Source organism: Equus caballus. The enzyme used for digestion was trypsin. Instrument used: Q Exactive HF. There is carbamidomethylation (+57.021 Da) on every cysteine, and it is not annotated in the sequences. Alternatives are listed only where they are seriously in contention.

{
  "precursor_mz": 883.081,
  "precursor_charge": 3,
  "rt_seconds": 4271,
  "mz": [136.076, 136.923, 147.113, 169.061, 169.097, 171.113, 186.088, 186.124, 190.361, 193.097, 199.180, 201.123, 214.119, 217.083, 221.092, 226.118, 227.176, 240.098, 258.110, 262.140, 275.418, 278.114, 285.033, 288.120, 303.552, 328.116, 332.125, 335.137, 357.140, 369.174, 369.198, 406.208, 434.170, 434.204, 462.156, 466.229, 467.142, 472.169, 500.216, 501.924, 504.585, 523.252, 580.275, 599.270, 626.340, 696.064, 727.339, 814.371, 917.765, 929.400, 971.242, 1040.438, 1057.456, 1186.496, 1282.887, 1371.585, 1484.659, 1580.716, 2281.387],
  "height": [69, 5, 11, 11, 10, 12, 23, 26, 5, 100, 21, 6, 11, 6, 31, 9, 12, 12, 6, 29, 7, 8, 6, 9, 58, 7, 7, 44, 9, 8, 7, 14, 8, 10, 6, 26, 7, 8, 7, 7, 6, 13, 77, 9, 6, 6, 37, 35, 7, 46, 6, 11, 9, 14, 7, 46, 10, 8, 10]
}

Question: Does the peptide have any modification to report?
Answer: No, none.

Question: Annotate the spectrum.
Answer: 136.076 = Y immonium; 147.113 = y1; 171.113 = int(LG); 186.088 = int(GQ); 186.124 = int(NV-CO); 193.097 = a2; 199.180 = int(II-CO); 201.123 = int(SI); 214.119 = int(NV); 217.083 = int(TD); 221.092 = b2; 227.176 = int(II); 240.098 = int(QE-H2O); 258.110 = int(QE); 262.140 = y2; 278.114 = int(YN); 288.120 = int(TDA); 335.137 = b3; 406.208 = a4; 434.204 = b4; 466.229 = y4; 523.252 = y5; 580.275 = y6; 727.339 = y7; 814.371 = y8; 929.400 = y9; 1040.438 = y10-NH3; 1057.456 = y10; 1186.496 = y11; 1371.585 = y13; 1484.659 = y14; 1580.716 = y15-NH3

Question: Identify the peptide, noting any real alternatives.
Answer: {"GYNVETDASIILGQEQDSFGGGFDK": "99%"}

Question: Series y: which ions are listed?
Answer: y1, y2, y4, y5, y6, y7, y8, y9, y10, y11, y13 and y14.

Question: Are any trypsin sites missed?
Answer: No site was missed.

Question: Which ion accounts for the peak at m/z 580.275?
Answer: m/z: 580.275 | Ion: y6 | Description: the last 6 residues (GGGFDK), charge 1+